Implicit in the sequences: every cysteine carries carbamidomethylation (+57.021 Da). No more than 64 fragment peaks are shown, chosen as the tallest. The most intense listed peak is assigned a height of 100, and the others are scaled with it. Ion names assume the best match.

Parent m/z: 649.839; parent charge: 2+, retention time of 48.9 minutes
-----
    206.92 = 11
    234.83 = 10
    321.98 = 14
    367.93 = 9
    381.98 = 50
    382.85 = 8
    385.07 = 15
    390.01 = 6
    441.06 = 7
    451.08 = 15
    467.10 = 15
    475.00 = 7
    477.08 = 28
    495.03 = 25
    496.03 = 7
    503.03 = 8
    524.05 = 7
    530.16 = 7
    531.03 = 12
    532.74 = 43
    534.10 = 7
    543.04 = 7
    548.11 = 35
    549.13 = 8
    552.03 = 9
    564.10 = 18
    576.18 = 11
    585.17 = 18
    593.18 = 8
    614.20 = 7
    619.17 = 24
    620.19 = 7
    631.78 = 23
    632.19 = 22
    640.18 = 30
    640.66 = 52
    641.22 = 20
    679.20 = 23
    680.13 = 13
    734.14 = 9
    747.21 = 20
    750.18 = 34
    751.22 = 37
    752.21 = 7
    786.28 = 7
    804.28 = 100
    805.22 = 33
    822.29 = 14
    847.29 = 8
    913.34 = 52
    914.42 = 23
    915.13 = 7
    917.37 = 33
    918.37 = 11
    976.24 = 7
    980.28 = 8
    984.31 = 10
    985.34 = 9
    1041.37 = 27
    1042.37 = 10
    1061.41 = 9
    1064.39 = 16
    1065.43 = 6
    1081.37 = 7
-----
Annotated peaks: {"y6": 548.11, "y7 +A": 619.17, "y8 +Q": 747.21, "y9 +G": 804.28, "y10 +I": 917.37, "y11 +F": 1064.39, "y11^2": 532.74, "b2 +SF": 234.83, "b3 +F": 381.98, "b4 +I": 495.03, "b5 +G": 552.03, "b7 +QA": 751.22, "b8 +A": 822.29, "b10 +GT": 980.28, "b11 +T": 1081.37, "y6-18": 530.16, "y9-18": 786.28, "b5-18": 534.10, "b7-17": 734.14, "a2": 206.92, "a4": 467.10, "a5": 524.05, "y5 or b4-18": 477.08, "precursor-18^2": 640.66, "b3 M+1": 382.85, "b4 M+1": 496.03, "y6 M+1": 549.13, "y7 M+1": 620.19, "b7 M+1": 752.21, "y9 M+1": 805.22, "y10 M+1": 918.37, "y11 M+1": 1065.43}
Hits:
#1 SFFIGQAAGTTAK 99%
Elemental formula: C59H91N15O18
Matched intensity: 58%
Bond coverage: 9 of 12
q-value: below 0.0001
Precursor neutral mass: 1297.663 Da

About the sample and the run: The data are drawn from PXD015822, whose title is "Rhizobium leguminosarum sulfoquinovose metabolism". Derived from Rhizobium cf. leguminosarum. Digested with trypsin. MS2 spectra: CID, acquired on LTQ Orbitrap Elite. Expect fragment mass errors of up to 0.5 m/z.